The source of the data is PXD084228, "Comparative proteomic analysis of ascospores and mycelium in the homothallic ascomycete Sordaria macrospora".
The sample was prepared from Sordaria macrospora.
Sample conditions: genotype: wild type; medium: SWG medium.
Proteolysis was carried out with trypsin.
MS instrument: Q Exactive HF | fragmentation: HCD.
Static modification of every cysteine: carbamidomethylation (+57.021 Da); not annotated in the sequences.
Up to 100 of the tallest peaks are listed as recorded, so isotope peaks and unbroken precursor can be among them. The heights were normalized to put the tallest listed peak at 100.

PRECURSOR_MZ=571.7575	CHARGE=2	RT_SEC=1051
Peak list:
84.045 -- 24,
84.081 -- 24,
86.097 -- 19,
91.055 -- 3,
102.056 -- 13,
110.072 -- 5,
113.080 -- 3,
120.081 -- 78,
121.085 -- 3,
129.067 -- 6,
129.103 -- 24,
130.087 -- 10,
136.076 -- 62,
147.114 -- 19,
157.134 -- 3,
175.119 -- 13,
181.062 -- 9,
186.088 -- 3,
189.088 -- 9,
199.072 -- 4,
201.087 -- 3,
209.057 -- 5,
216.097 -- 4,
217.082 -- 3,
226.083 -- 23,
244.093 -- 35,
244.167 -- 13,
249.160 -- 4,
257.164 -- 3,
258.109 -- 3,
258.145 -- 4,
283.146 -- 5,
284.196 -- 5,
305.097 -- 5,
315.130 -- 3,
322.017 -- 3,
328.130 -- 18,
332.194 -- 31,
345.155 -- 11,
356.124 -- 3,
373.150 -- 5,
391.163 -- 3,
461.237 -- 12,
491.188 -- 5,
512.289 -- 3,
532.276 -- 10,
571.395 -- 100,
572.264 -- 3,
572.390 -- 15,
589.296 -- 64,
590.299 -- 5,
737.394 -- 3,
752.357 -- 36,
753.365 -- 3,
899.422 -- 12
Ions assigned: 84.045 imm(E-H2O); 84.081 imm(K-NH3); 102.056 a1; 120.081 imm(F); 121.085 imm(F) iso1; 129.067 internal GA; 129.103 y1-H2O; 130.087 y1-NH3; 136.076 imm(Y); 147.114 y1; 186.088 internal GQ; 201.087 internal AE; 216.097 a2; 226.083 b2-H2O; 244.093 b2; 257.164 y2-H2O; 258.109 internal GAE; 258.145 y2-NH3; 315.130 internal EGQ; 332.194 y3; 373.150 b3-H2O; 391.163 b3; 461.237 y4; 532.276 y5; 589.296 y6; 590.299 y6 iso1; 752.357 y7; 753.365 y7 iso1; 899.422 y8
Candidate: ENFYGAEGQK
Conf.: good
Could also be: none
PTMs: none; Elemental formula: C50H71N13O18; Error: -3.1 ppm; Backbone bonds with an ion: 7 of 9; Observed mass: 1141.500 Da